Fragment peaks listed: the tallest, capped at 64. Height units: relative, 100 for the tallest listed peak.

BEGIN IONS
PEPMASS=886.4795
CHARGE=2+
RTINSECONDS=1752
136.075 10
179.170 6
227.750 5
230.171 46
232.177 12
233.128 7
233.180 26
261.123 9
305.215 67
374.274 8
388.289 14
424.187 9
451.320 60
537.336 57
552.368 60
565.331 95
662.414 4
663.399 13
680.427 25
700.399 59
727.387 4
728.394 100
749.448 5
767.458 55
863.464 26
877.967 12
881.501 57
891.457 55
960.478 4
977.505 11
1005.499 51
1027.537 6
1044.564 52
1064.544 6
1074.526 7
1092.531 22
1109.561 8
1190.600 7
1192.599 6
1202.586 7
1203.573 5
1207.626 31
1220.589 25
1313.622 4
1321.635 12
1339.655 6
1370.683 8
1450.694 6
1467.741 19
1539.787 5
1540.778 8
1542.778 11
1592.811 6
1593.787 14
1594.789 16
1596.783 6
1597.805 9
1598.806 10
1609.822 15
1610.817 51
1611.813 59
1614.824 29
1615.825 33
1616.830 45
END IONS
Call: (+304.21)-PYYYNSQTK(+304.21)
Estimated probability: 0.99
Modified residues: a TMTpro tag on the N-terminus and a TMTpro tag on K9
Formula: C70[13C]14H124N14[15N]4O23
Calculated monoisotopic mass: 1770.9438 Da
Explained intensity: 67%
Bonds covered: 8 of 8
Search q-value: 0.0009
Precursor neutral mass: 1770.944 Da
Fragment annotation: 728.394 = b3; 565.331 = b2; 305.215 = cleaved tag; 451.320 = y1; 552.368 = y2; 700.399 = a3; 537.336 = a2; 881.501 = y5; 767.458 = y4; 891.457 = b4; 1044.564 = y6; 1005.499 = b5; 1207.626 = y7; 863.464 = a4; 680.427 = y3; 1220.589 = b7; 1092.531 = b6; 663.399 = y3-NH3; 1321.635 = b8; 877.967 = p-NH3++; 977.505 = a5; 136.075 = Imm-Y; 374.274 = a1; 1370.683 = y8; 1074.526 = b6-H2O; 1202.586 = b7-H2O; 1190.600 = y7-NH3; 1027.537 = y6-NH3; 1192.599 = a7; 1203.573 = b7-NH3; 749.448 = y4-H2O; 662.414 = y3-H2O

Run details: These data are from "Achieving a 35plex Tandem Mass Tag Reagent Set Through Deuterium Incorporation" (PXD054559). The sample material stems from Homo sapiens. The proteins underwent trypsin digestion. Fragmentation mode: HCD.